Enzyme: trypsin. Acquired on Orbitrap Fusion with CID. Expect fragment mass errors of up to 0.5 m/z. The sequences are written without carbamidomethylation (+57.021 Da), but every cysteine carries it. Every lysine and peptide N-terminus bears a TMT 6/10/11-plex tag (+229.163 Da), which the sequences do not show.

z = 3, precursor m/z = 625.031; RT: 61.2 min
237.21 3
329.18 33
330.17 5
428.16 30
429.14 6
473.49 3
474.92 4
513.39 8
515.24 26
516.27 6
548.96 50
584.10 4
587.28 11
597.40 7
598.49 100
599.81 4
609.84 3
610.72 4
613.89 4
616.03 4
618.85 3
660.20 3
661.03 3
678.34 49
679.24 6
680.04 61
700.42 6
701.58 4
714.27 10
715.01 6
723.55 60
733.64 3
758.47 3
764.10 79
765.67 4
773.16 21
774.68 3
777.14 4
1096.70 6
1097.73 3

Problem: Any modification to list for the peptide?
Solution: No modifications to list.

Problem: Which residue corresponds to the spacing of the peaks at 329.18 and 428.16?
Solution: A residue mass of 99.07, that of valine (V), matches the observed gap of 98.98.

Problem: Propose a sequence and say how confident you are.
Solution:
1. PFLLPVEAVYSVPGR: 99%

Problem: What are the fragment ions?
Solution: 329.18 = y3 | 428.16 = y4 | 515.24 = y5 | 678.34 = y6 | 513.39 = b7^2 | 1096.70 = b8 | 548.96 = b8^2 | 598.49 = b9^2 | 680.04 = b10^2 | 723.55 = b11^2 | 773.16 = b12^2 | 714.27 = b11-H2O^2 | 764.10 = b12-H2O^2 | 587.28 = y11^2 or b3 | 429.14 = y4 iso1 | 516.27 = y5 iso1 | 679.24 = y6 iso1 | 1097.73 = b8 iso1

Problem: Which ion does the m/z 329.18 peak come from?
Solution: m/z 329.18 is y3: the last 3 residues (PGR), charge 1+.

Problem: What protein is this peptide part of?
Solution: Elongation factor Tu, mitochondrial (TUFM, P49411), residues 260 to 274.